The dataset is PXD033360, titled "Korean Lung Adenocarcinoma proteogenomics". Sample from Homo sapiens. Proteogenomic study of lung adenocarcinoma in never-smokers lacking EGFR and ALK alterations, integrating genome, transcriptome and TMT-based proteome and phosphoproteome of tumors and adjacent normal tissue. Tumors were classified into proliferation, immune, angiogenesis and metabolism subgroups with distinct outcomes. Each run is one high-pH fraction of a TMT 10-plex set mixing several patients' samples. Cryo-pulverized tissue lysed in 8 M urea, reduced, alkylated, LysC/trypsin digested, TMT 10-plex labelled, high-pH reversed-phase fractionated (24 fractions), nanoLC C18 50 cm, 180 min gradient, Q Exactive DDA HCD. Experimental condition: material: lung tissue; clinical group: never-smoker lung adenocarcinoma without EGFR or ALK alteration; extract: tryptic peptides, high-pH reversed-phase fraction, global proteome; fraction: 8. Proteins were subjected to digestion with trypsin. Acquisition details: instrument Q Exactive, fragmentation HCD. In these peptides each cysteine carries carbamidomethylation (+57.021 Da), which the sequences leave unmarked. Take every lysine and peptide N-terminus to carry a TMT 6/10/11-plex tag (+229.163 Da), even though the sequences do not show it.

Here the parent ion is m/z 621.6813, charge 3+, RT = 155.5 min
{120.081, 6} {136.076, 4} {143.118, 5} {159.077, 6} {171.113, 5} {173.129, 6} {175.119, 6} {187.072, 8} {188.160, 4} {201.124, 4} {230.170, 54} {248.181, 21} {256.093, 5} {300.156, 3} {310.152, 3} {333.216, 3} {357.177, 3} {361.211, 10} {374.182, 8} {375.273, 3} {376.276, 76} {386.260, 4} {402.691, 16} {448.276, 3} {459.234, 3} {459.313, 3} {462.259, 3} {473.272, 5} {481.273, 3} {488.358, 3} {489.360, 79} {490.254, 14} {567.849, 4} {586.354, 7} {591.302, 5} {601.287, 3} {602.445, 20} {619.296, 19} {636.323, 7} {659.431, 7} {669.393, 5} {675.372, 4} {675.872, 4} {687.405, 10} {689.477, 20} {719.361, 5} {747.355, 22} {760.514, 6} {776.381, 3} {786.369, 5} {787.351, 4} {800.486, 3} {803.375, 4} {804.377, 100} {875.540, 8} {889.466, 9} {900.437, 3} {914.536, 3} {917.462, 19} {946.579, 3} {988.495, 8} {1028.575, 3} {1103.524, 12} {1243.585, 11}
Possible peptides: {"MEEQGLADASLLK": "99%"}
Mods: only the fixed ones
Molecular formula: C75[13C]8H141N17[15N]2O26S
Explained intensity: 78%
Cleavages seen: 12 of 12
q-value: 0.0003
Precursor neutral mass: 1862.022 Da
Order not fixed by the main ion series: none
Peak annotations: 143.118 [internal-GL-28], 159.077 [internal-AS], 171.113 [internal-GL], 173.129 [internal-SL-28], 187.072 [internal-AD], 201.124 [internal-SL], 230.170 [intact tag], 300.156 [internal-LAD], 333.216 [a1], 357.177 [internal-GLAD], 361.211 [b1], 376.276 [y1], 462.259 [a2], 489.360 [y2], 490.254 [b2], 591.302 [a3], 601.287 [b3-18], 602.445 [y3], 619.296 [b3], 689.477 [y4], 719.361 [a4], 747.355 [b4], 760.514 [y5], 776.381 [a5], 786.369 [b5-18], 787.351 [b5-17], 804.377 [b5], 875.540 [y6], 889.466 [a6], 900.437 [b6-17], 917.462 [b6], 946.579 [y7], 988.495 [b7], 1103.524 [b8], 1243.585 [b10-18]